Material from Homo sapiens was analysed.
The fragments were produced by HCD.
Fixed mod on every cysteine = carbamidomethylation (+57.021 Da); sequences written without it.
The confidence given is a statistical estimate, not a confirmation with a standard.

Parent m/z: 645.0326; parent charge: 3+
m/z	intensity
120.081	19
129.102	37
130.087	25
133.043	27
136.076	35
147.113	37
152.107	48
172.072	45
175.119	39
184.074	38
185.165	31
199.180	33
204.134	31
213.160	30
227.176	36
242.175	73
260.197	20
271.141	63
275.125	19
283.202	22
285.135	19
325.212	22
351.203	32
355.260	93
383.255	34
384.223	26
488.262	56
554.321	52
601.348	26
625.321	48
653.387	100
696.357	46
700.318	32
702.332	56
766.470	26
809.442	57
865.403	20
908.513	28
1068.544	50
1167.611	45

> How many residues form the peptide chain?
17 residues in total.

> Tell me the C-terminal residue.
It is lysine (K).

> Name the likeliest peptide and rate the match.
RLLGNVLVCVLAHHFGK
Posterior probability: 90%

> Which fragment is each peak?
y1: 147.113
y2: 204.134
y3: 351.203
y4: 488.262
y5: 625.321
y6: 696.357
y7: 809.442
y8: 908.513
y9: 1068.544
y10: 1167.611
y1-H2O: 129.102
y1-NH3: 130.087
b10-NH3++: 554.321
internal-GNV: 271.141
internal-LGNV: 384.223
immonium F: 120.081
immonium C(cam): 133.043

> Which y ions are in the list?
y1, y2, y3, y4, y5, y6, y7, y8, y9 and y10.

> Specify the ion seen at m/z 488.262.
The annotation at m/z 488.262 is y4, which stands for the last 4 residues (HFGK), charge 1+.